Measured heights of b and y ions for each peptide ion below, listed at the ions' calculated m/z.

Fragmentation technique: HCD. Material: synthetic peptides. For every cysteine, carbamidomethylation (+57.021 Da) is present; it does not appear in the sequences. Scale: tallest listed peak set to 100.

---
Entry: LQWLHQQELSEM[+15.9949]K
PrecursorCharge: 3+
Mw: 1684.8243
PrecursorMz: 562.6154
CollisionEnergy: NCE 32
peak_mz: [147.113, 242.150, 294.148, 312.157, 423.191, 428.229, 504.737, 510.223, 532.270, 573.266, 623.307, 629.808, 722.848, 752.349, 770.367, 786.877, 880.408, 1008.467, 1063.532, 1145.526, 1258.610]
RelativeIntensity: [21, 73, 44, 4, 8, 13, 3, 36, 9, 100, 24, 22, 60, 14, 4, 6, 16, 23, 7, 18, 3]
ann: ["y1", "b2", "y2", "y5++", "y3", "b3", "y8++", "y4", "b8++", "y9++", "y5", "y10++", "y11++", "y6", "b12++", "y12++", "y7", "y8", "b8", "y9", "y10"]

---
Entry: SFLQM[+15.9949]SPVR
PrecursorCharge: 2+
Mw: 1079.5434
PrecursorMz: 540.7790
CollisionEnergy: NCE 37
peak_mz: [175.119, 229.640, 235.108, 274.187, 348.192, 367.187, 371.240, 423.729, 458.272, 476.250, 497.263, 605.308, 623.286, 733.366, 846.450, 993.519]
RelativeIntensity: [31, 1, 100, 4, 11, 7, 35, 4, 61, 1, 1, 71, 1, 59, 39, 1]
ann: ["y1", "y4++", "b2", "y2", "b3", "y6++", "y3", "y7++", "y4", "b4", "y8++", "y5", "b5", "y6", "y7", "y8"]

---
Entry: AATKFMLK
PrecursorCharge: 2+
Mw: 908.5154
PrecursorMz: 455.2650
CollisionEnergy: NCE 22
peak_mz: [143.081, 147.113, 244.129, 260.197, 384.228, 391.237, 419.746, 519.293, 538.306, 650.333, 666.401, 763.417, 767.448, 838.486]
RelativeIntensity: [36, 58, 12, 13, 100, 6, 52, 3, 37, 25, 24, 61, 90, 7]
ann: ["b2", "y1", "b3", "y2", "y6++", "y3", "y7++", "b5", "y4", "b6", "y5", "b7", "y6", "y7"]

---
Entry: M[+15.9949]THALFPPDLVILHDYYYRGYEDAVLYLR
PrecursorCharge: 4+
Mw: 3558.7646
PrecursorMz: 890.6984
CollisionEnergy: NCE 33
peak_mz: [175.119, 249.090, 386.149, 407.699, 425.245, 451.266, 457.186, 513.739, 564.350, 570.270, 570.281, 615.305, 619.816, 676.358, 699.334, 717.339, 734.456, 737.029, 759.391, 774.723, 801.429, 814.392, 840.923, 845.441, 849.483, 858.943, 916.134, 922.454, 948.485, 979.968, 997.508, 1026.471, 1048.497, 1105.039, 1139.555, 1141.589, 1161.581, 1198.610, 1211.115, 1267.658, 1373.697, 1422.224]
RelativeIntensity: [39, 5, 23, 4, 8, 5, 32, 23, 5, 75, 75, 4, 17, 9, 47, 74, 27, 17, 13, 11, 5, 6, 9, 13, 8, 11, 12, 53, 94, 52, 13, 31, 100, 57, 23, 11, 40, 14, 20, 8, 29, 12]
ann: ["y1", "b2", "b3", "b7++", "y7++", "y3", "b4", "b9++", "y4", "b5", "b10++", "y14+++", "b11++", "b12++", "y16+++", "b6", "y6", "y17+++", "y12++", "y18+++", "b14++", "b7", "y13++", "y20+++", "y7", "b15++", "y22+++", "y14++", "y23+++", "y15++", "y24+++", "b9", "y16++", "y17++", "b10", "y9", "y18++", "y10", "y19++", "y20++", "y22++", "y23++"]

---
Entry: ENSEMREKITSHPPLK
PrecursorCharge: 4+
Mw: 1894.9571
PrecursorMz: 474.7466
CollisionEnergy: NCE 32
peak_mz: [147.113, 227.655, 244.093, 260.197, 296.184, 339.700, 357.250, 390.224, 435.926, 446.766, 454.302, 479.606, 522.620, 551.631, 583.958, 678.393, 721.838, 779.441]
RelativeIntensity: [48, 80, 8, 12, 6, 5, 54, 10, 5, 5, 100, 18, 5, 35, 10, 11, 6, 14]
ann: ["y1", "y4++", "b2", "y2", "y5++", "y6++", "y3", "y7++", "y11+++", "y8++", "y4", "y12+++", "y13+++", "y14+++", "b15+++", "y6", "b12++", "y7"]

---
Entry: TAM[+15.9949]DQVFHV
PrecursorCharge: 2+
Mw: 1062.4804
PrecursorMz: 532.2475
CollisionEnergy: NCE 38
peak_mz: [118.086, 173.092, 255.145, 315.174, 402.214, 435.154, 501.282, 629.341, 744.367, 891.403]
RelativeIntensity: [15, 33, 100, 4, 45, 3, 15, 9, 27, 5]
ann: ["y1", "b2", "y2", "y5++", "y3", "b4", "y4", "y5", "y6", "y7"]

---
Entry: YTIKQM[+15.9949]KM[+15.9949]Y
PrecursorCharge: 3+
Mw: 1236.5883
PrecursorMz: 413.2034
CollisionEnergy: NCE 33
peak_mz: [182.081, 265.118, 329.117, 430.704, 455.247, 457.212, 487.246, 537.770, 604.247, 634.356, 732.305, 860.400, 909.486]
RelativeIntensity: [92, 100, 59, 88, 76, 36, 51, 35, 16, 5, 12, 54, 5]
ann: ["y1", "b2", "y2", "y6++", "b7++", "y3", "y7++", "y8++", "y4", "b5", "y5", "y6", "b7"]

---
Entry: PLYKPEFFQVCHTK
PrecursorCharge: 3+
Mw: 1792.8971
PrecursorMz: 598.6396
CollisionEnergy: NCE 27
peak_mz: [147.113, 211.144, 248.160, 374.207, 438.237, 460.226, 511.771, 545.250, 575.800, 644.318, 646.808, 710.856, 772.377, 792.387, 824.403, 848.929, 919.445, 1292.609]
RelativeIntensity: [7, 100, 2, 50, 6, 2, 3, 7, 3, 9, 13, 6, 10, 23, 49, 9, 2, 6]
ann: ["y1", "b2", "y2", "b3", "b7++", "y7++", "b8++", "y4", "b9++", "y5", "y10++", "y11++", "y6", "y12++", "b13++", "y13++", "y7", "y10"]

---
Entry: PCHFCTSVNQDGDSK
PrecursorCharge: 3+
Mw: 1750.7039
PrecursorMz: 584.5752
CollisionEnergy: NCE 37
peak_mz: [147.113, 234.145, 258.091, 271.613, 349.172, 351.628, 395.150, 406.193, 445.668, 521.220, 542.218, 649.279, 702.249, 763.322, 803.296, 803.306, 862.390, 890.328, 949.422]
RelativeIntensity: [26, 100, 14, 7, 14, 24, 63, 61, 7, 56, 34, 24, 14, 67, 9, 9, 20, 18, 11]
ann: ["y1", "y2", "b2", "b4++", "y3", "b5++", "b3", "y4", "b7++", "y5", "b4", "y6", "b5", "y7", "b6", "b14++", "y8", "b7", "y9"]

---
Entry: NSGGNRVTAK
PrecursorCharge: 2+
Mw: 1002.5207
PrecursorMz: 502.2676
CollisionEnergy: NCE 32
peak_mz: [147.113, 202.082, 218.150, 319.198, 401.730, 445.246, 586.269, 685.338, 688.410, 745.432, 786.385, 802.453, 857.422, 889.485]
RelativeIntensity: [92, 44, 33, 17, 33, 100, 12, 8, 6, 22, 23, 88, 38, 24]
ann: ["y1", "b2", "y2", "y3", "y8++", "y9++", "b6", "b7", "y6", "y7", "b8", "y8", "b9", "y9"]

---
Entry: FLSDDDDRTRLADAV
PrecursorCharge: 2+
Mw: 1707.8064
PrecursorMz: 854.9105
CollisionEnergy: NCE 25
peak_mz: [451.264, 508.778, 566.291, 578.246, 623.805, 703.339, 760.852, 796.371, 808.300, 901.521]
RelativeIntensity: [9, 17, 15, 3, 20, 3, 100, 7, 4, 8]
ann: ["y8++", "y9++", "y10++", "b5", "y11++", "b12++", "b13++", "b14++", "b7", "y8"]

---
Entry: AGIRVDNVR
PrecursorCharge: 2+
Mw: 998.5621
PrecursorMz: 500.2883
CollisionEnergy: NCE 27
peak_mz: [129.066, 175.119, 242.150, 274.187, 363.698, 388.230, 398.251, 436.259, 497.319, 503.257, 602.326, 612.346, 726.389, 825.458]
RelativeIntensity: [3, 63, 3, 6, 5, 100, 14, 4, 4, 15, 32, 95, 33, 37]
ann: ["b2", "y1", "b3", "y2", "b7++", "y3", "b4", "y7++", "b5", "y4", "y5", "b6", "b7", "b8"]